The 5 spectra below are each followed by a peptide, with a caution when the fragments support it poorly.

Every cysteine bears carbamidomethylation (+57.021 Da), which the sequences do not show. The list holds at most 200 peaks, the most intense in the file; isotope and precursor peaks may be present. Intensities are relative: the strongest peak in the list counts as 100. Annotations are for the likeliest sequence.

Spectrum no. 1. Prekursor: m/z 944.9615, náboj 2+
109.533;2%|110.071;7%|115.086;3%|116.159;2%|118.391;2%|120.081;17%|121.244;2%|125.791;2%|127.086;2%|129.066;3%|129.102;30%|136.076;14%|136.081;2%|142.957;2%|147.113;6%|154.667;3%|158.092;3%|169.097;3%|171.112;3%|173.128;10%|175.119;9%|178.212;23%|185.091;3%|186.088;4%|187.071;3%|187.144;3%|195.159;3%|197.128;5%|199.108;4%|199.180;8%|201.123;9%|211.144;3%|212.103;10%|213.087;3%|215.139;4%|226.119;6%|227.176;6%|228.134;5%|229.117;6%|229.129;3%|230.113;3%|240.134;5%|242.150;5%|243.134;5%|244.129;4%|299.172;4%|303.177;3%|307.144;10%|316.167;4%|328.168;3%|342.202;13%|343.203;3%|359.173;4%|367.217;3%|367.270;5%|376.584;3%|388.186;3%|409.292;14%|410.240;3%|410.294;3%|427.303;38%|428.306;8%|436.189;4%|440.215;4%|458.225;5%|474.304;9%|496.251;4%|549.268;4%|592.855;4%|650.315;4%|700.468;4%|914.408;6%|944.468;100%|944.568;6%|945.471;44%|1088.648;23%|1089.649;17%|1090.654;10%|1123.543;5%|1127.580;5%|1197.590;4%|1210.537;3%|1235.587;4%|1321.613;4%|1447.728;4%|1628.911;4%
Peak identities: no ion series assigned
Call: no reliable match

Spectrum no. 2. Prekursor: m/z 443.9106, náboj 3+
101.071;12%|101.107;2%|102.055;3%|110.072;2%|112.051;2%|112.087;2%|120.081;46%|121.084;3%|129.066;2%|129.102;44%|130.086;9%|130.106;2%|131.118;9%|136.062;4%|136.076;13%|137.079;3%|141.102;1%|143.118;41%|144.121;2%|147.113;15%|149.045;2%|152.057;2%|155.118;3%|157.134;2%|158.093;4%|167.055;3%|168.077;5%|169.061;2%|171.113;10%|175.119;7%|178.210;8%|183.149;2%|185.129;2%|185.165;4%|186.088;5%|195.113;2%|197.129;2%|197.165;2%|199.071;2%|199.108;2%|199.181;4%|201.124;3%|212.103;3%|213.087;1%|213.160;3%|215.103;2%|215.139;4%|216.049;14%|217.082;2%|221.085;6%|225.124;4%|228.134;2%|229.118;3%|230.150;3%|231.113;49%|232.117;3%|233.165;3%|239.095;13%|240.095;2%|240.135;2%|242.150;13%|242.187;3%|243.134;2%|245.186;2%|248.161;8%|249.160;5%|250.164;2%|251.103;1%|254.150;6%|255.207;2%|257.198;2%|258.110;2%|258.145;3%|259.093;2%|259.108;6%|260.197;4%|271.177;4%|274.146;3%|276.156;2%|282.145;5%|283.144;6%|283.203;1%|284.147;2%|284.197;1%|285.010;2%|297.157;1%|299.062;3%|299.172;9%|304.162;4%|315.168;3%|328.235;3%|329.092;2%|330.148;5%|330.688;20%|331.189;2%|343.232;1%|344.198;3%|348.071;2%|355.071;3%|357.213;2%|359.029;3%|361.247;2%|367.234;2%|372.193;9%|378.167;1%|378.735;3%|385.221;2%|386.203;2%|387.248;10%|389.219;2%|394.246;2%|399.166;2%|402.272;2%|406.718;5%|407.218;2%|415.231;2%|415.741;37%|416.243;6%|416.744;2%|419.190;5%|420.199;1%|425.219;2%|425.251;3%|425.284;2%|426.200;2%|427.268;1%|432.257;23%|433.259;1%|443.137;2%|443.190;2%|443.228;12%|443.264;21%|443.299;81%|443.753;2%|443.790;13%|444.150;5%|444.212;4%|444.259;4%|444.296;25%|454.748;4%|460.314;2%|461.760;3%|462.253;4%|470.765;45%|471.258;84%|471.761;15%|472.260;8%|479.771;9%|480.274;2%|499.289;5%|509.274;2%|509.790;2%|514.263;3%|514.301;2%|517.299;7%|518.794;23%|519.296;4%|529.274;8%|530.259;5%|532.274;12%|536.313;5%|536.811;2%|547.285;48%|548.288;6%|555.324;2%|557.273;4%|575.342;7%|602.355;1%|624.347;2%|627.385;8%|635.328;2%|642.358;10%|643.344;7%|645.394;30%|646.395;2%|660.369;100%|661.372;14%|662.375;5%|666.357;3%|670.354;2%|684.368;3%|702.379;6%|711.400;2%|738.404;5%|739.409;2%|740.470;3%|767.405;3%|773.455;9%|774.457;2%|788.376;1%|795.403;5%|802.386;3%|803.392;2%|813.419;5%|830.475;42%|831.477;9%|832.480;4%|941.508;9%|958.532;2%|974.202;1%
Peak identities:
101.071  immonium Q
101.107  immonium K
102.055  immonium E
112.087  immonium R-NH3
120.081  immonium F
121.084  immonium F+i
129.102  y1-H2O
130.086  y1-NH3
130.106  y1-H2O+i
143.118  int. GI-CO
144.121  int. GI-CO+i
147.113  y1
158.093  int. QG-CO
171.113  int. GI
186.088  int. QG
201.124  int. LD-CO
229.118  int. LD
231.113  a2
232.117  a2+i
242.150  int. LQ
258.145  y2-H2O
259.108  b2
274.146  y4²⁺
276.156  y2
284.197  int. GIL
299.172  int. LQG
330.688  y5²⁺
331.189  y5²⁺+i
344.198  a3
372.193  b3
385.221  int. LDR
389.219  int. FLQ
415.231  y3-NH3
415.741  y7²⁺
416.243  y7²⁺+i
416.744  y7²⁺+2i
432.257  y3
433.259  y3+i
470.765  y8-H2O²⁺
471.258  y8-NH3²⁺
471.761  y8-NH3²⁺+i
472.260  y8-NH3²⁺+2i
479.771  y8²⁺
480.274  y8²⁺+i
514.263  int. LDRE
529.274  y4-H2O
530.259  y4-NH3
536.313  y9²⁺
536.811  y9²⁺+i
547.285  y4
548.288  y4+i
557.273  b5
642.358  y5-H2O
643.344  y5-NH3
660.369  y5
661.372  y5+i
662.375  y5+2i
670.354  b6
773.455  y6
774.457  y6+i
830.475  y7
831.477  y7+i
832.480  y7+2i
941.508  y8-NH3
958.532  y8
Call: (pyro)-EFLQGILDREK (confidence 0.99)

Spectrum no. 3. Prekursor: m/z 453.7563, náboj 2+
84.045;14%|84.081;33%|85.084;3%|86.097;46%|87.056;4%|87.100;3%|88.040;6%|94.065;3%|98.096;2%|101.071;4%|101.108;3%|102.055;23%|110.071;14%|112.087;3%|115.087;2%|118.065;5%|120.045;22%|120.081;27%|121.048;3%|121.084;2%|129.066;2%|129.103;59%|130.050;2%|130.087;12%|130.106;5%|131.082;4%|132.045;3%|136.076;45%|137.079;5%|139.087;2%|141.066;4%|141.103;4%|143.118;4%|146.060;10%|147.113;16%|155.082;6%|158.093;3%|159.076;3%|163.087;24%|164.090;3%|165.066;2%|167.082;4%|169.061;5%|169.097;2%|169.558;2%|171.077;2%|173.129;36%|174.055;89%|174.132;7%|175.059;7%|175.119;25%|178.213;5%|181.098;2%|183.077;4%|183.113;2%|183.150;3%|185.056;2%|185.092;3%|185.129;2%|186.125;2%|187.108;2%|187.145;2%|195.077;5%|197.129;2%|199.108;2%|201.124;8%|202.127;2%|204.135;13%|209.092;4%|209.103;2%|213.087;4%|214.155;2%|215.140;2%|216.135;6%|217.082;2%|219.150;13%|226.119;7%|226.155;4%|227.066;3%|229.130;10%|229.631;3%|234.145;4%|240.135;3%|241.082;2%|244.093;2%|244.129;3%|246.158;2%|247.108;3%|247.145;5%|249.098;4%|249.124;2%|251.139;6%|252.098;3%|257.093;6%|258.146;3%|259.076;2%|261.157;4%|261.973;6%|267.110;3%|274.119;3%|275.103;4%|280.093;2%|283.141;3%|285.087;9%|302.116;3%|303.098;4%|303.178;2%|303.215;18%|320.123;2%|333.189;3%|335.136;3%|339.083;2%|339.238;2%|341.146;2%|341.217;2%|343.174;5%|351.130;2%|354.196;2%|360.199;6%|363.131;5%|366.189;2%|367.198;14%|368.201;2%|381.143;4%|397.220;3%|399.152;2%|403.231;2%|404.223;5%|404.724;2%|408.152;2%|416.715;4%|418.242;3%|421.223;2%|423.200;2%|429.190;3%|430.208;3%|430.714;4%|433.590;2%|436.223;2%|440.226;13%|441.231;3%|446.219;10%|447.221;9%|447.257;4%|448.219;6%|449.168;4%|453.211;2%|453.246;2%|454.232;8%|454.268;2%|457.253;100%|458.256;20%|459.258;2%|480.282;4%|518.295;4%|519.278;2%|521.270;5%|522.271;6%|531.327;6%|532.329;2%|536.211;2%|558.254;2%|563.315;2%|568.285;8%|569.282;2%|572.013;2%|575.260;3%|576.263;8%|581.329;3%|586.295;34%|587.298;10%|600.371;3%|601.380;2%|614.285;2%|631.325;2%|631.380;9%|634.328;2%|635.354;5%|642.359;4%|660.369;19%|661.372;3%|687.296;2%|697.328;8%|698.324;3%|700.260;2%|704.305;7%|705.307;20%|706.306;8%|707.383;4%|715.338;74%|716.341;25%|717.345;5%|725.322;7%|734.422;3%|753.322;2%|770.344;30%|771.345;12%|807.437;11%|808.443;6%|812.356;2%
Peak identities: no ion series assigned
Call: none found

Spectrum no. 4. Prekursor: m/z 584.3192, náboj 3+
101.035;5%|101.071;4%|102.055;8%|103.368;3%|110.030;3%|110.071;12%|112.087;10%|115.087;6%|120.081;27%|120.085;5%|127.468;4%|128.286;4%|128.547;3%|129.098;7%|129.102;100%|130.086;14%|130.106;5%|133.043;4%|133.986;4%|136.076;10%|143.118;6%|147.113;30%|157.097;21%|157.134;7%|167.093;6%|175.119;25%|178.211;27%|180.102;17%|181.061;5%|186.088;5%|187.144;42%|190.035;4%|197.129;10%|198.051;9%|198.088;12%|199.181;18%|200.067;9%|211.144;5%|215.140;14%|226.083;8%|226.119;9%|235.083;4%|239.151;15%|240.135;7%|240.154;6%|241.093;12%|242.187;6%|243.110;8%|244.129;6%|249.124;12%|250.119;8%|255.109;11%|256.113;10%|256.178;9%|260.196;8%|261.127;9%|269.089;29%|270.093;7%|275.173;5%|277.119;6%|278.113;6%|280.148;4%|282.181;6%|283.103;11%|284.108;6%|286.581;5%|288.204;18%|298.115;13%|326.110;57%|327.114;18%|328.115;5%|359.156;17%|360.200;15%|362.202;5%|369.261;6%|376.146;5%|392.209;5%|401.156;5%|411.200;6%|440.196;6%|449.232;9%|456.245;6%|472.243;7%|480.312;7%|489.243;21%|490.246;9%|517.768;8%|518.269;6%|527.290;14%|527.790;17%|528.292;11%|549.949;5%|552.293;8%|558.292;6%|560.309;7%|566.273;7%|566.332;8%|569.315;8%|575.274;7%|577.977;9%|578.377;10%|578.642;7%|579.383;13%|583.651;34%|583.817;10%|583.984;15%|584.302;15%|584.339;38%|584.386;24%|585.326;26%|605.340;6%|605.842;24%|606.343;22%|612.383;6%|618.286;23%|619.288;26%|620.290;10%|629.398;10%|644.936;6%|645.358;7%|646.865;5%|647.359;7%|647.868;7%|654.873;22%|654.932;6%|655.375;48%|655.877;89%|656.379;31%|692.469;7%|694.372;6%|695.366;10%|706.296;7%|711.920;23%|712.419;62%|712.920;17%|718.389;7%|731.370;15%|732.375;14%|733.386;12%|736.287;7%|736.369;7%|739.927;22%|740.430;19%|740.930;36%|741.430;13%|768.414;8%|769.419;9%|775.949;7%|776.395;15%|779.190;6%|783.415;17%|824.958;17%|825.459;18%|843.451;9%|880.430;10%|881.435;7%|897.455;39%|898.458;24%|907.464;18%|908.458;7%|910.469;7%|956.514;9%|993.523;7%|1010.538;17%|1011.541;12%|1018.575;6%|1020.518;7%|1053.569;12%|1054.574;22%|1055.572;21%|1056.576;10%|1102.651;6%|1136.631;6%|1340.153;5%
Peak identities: no ion series assigned
Call: unknown

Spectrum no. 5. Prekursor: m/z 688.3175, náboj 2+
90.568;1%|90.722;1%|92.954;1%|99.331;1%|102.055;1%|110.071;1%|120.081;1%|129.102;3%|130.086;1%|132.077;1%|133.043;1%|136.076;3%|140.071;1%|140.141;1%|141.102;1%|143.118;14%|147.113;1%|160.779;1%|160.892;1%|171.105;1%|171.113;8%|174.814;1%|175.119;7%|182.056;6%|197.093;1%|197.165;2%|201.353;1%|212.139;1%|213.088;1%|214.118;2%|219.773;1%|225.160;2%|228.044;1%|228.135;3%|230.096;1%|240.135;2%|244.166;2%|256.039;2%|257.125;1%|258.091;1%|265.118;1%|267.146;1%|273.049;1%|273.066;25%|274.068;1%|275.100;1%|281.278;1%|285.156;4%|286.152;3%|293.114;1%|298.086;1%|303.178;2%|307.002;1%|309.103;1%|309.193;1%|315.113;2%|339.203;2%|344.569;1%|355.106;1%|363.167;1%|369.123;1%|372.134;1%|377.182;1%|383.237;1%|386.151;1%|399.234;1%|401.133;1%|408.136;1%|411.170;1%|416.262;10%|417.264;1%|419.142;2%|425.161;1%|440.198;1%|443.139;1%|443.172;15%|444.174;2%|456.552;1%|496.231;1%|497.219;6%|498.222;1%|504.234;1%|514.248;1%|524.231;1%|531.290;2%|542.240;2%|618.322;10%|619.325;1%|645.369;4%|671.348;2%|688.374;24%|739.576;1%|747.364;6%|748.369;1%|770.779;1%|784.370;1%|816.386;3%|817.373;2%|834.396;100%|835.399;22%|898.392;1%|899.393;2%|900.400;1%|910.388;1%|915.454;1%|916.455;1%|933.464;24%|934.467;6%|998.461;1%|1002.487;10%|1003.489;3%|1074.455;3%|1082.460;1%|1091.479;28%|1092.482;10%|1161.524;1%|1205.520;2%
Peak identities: no ion series assigned
Call: not identified

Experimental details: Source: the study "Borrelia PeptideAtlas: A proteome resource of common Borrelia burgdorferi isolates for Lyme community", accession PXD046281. Taxonomy: Borreliella burgdorferi. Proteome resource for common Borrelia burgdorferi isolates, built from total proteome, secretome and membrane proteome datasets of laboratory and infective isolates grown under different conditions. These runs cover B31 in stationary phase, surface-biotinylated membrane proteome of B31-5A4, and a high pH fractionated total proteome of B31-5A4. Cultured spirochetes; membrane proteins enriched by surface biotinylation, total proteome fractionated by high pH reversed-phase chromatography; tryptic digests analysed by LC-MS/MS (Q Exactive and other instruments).